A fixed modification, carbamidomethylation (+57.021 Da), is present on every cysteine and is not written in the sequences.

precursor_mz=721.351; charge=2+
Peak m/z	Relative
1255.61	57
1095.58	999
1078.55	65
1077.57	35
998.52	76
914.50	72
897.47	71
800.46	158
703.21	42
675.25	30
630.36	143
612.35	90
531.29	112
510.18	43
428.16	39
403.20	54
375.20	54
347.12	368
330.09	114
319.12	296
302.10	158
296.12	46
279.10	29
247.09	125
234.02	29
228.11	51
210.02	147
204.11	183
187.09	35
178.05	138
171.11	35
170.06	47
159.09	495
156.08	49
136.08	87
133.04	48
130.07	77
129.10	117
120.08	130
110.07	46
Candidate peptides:
1. WCPTGFKVGINY - 0.90
Mods: only the fixed ones; Chemical formula: C68H96N16O17S; Monoisotopic mass: 1440.6860 Da; Intensity explained: 63%; Cleavages seen: 5 of 11; Precursor neutral mass: 1440.687 Da
Interpreted peaks:
y10	1095.58
Imm-W	159.09
b2	347.12
a2	319.12
internal PTGFKV	630.36
Imm-F	120.08
internal PTGFK	531.29
Imm-Y	136.08
y9	998.52
y8	897.47
y10-NH3	1078.55
y11	1255.61
internal PTGF	403.20
Imm-C(cam)	133.04
y2	296.12
internal GI	171.11
y10-H2O	1077.57
y2-NH3	279.10

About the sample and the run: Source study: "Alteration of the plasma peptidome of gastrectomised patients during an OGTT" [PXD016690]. The sample was prepared from Homo sapiens. Experimental condition: material: blood plasma; extract: acetonitrile precipitation and HLB solid-phase extraction (peptides). Note that the peptides were measured with no protease digestion. Data acquired on Q Exactive.